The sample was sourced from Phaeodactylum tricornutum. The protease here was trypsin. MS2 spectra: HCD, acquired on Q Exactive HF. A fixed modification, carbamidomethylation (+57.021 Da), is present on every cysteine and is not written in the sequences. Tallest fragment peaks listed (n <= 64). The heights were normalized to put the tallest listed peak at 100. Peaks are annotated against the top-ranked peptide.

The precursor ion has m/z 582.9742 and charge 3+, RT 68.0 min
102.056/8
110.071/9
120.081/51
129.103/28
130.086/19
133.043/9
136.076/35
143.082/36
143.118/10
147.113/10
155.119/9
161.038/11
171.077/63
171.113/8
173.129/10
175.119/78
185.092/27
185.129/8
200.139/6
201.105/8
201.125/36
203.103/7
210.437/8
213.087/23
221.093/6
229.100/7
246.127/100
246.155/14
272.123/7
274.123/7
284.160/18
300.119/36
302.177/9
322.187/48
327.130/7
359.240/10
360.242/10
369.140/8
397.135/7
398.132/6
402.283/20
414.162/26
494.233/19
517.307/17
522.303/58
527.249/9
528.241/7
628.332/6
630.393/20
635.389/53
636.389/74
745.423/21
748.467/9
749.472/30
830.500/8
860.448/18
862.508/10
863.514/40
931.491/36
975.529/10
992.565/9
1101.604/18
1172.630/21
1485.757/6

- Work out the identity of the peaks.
  y1 at 175.119, y3 at 402.283, y4 at 517.307, y5 at 630.393, y6 at 745.423, y7 at 860.448, y8 at 931.491, y11 at 1172.630, b2 at 274.123, a1 at 133.043, a2 at 246.127

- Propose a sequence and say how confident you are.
  CITTVAGLADDLDVKR, very strong, 99%

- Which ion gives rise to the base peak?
  m/z 246.127 represents a2, namely the first 2 residues (CI), charge 1+, minus CO.

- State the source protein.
  SUI1 domain-containing protein (PTTT1_LOCUS12982, A0A8J9S3A0), residues 51 to 66.